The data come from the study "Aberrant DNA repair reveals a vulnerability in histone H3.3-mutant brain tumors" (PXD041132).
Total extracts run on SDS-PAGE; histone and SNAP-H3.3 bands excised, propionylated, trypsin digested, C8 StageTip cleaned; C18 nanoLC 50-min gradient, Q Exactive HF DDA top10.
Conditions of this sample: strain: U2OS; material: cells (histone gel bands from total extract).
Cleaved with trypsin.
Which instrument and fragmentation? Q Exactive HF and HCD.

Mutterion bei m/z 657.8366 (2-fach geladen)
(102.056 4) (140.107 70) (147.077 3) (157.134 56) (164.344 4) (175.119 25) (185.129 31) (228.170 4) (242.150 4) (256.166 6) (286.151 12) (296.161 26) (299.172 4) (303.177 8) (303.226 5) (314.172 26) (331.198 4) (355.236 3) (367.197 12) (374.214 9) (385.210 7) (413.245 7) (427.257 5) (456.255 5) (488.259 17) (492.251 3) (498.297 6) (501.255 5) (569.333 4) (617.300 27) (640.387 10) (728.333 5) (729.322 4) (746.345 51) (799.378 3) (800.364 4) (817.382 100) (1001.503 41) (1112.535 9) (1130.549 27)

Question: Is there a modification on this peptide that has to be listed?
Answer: Yes, the peptide has propionylation on K4.

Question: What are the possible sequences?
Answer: ALEK(+56.03)AEENAQR, very likely, 90%

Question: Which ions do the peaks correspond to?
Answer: 175.119 = y1 | 303.177 = y2 | 374.214 = y3 | 488.259 = y4 | 617.300 = y5 | 746.345 = y6 | 817.382 = y7 | 1001.503 = y8 | 501.255 = y8^2 | 1130.549 = y9 | 185.129 = b2 | 314.172 = b3 | 498.297 = b4 | 569.333 = b5 | 286.151 = y2-17 | 728.333 = y6-18 | 729.322 = y6-17 | 799.378 = y7-18 | 492.251 = y8-18^2 | 1112.535 = y9-18 | 296.161 = b3-18 | 157.134 = a2 | 228.170 = int. K(+56.03)A-28 | 256.166 = int. K(+56.03)A | 367.197 = int. EK(+56.03)A-18 | 385.210 = int. EK(+56.03)A | 427.257 = int. LEK(+56.03) | 102.056 = Imm-E

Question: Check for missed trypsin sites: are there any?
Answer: Missed sites: 0.

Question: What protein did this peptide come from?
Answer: Protein-lysine N-trimethyltransferase SMYD5 (SMYD5, Q6GMV2), residues 76 to 86.